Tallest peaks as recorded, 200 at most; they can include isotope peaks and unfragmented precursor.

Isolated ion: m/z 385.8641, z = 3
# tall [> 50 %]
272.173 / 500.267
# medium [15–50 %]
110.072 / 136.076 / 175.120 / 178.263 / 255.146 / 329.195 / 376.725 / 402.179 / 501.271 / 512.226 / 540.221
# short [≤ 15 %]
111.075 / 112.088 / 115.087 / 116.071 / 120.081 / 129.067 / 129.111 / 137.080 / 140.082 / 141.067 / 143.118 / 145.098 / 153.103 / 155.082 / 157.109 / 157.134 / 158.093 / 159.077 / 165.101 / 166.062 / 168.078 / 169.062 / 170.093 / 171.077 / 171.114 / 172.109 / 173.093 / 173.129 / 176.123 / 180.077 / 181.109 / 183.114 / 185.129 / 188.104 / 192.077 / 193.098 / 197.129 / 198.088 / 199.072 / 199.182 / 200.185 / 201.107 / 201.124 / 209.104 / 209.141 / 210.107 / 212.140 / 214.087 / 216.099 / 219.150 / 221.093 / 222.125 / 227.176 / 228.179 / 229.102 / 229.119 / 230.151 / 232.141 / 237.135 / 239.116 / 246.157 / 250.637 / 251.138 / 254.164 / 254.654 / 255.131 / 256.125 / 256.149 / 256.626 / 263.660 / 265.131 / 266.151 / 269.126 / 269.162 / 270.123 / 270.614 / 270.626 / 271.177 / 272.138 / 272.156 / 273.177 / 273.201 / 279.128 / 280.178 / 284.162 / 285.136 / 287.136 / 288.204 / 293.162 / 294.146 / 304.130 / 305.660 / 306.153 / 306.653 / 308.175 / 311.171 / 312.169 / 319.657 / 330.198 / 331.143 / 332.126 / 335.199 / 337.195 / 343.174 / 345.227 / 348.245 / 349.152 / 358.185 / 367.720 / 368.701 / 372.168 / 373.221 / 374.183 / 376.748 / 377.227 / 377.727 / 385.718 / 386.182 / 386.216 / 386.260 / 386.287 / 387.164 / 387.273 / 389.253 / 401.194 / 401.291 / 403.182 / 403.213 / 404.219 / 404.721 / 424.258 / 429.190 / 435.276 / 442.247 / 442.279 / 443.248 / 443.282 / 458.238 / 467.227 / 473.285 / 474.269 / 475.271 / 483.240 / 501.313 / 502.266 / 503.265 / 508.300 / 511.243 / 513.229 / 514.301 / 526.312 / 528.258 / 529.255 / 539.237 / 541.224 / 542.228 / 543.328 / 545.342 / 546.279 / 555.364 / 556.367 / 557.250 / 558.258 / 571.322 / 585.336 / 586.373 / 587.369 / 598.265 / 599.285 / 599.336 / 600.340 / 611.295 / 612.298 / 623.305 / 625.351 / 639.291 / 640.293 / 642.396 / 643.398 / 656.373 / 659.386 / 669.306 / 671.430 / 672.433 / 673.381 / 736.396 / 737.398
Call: QGYAHVPMPR
Estimated confidence: 99%
Monoisotopic mass: 1154.5655 Da
Explained intensity: 52%
Bonds covered: 7 of 9
Protein match: Zn-dependent protease protein (tldD, Q2KBM5)
Taxon: Rhizobium etli
Observed mass: 1154.570 Da
Fragment matches: y4+ at 500.267, y2+ at 272.173, imm. H at 110.072, y1+ at 175.120, y4+ M+1 at 501.271, y2-NH3+ at 255.146, b5-NH3+ at 540.221, imm. Y at 136.076, b4-H2O+ at 402.179, b5-H2O++ at 270.123, y5+ at 599.336, b6-NH3+ at 639.291, b5-H2O+ at 539.237, int(AH) at 209.104, y4++ at 250.637, y3+ at 403.213, a2+ at 158.093, int(HV-CO) at 209.141, int(PM-CO) at 201.107, y2+ M+1 at 273.177, int(YAH) at 372.168, y5+ M+1 at 600.340, int(AHV) at 308.175, b3-NH3+ at 332.126, b5-NH3+ M+1 at 541.224, int(HV) at 237.135, int(GY-CO) at 193.098, b2-NH3+ at 169.062, y6+ at 736.396, int(PM) at 229.102, b3-H2O+ at 331.143, b5+ at 557.250, int(AH-CO) at 181.109, y3+ M+1 at 404.219, b5-NH3++ at 270.614, b2-H2O+ at 168.078, b4-H2O+ M+1 at 403.182, int(GYAH) at 429.190, y4-NH3+ at 483.240, b6-NH3+ M+1 at 640.293, b5-H2O++ M+1 at 270.626, a5+ at 529.255, y4++ M+1 at 251.138, y6++ at 368.701, y2-NH3+ M+1 at 256.149, y1+ M+1 at 176.123, imm. R-NH3 at 112.088, imm. Y M+1 at 137.080, imm. H M+1 at 111.075, int(VP) at 197.129, y2-H2O+ at 254.164, int(GY) at 221.093, b5-NH3+ M+2 at 542.228, b3+ at 349.152, y6+ M+1 at 737.398, b5++ at 279.128, b6-H2O++ at 319.657, y1-H2O+ at 157.109, b5+ M+1 at 558.258, int(AH) M+1 at 210.107
Apparently also in the isolation window: QSILPGR, 2+, precursor 385.73. Ions: b2+ at 216.099, y2+ at 232.141, y3+ at 329.195, y4+ at 442.279, y5+ at 555.364, y6+ at 642.396

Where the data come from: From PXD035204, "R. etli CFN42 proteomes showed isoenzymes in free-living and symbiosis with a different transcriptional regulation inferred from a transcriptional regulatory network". The specimen is from Rhizobium etli CFN 42. The sample: strain: CFN42; material: bacteroids from root nodules; setting: symbiosis with Phaseolus vulgaris; time: 18 days post-inoculation. Protease: trypsin. Note that the data were acquired on LTQ with HCD fragmentation.